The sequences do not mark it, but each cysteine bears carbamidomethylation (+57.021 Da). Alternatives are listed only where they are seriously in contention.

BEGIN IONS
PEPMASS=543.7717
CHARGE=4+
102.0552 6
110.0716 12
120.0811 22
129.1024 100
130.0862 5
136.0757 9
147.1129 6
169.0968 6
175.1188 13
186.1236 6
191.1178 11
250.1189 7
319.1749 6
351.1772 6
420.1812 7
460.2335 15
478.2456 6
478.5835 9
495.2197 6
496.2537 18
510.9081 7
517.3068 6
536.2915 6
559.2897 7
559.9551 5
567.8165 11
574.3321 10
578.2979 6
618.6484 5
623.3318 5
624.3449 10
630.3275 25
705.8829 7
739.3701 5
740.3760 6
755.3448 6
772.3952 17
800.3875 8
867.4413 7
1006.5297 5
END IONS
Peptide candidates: unidentified

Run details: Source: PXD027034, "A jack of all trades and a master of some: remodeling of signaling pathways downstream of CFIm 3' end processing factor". Material from Homo sapiens was analysed. The sample: material: cultured cells (cell line). Spectra were acquired on Q Exactive HF.